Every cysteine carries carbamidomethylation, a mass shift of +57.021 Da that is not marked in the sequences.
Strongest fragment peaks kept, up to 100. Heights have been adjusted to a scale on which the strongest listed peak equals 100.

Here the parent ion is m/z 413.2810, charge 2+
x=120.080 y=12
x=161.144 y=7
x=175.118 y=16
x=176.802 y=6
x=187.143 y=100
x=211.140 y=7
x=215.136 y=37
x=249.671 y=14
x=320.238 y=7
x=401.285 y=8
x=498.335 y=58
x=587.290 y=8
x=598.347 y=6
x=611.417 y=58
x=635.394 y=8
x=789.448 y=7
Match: TILPLLR, tentative, 50%; alternatively TLIPLLR, tentative, 50%
Ion assignments (best match): [(175.118, "y1"), (187.143, "a2"), (211.140, "internal-LP"), (215.136, "b2"), (249.671, "y4(2+)"), (401.285, "y3"), (498.335, "y4"), (611.417, "y5")]

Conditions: Digestion enzyme: trypsin. Acquisition details: instrument Orbitrap Exploris 480, fragmentation HCD.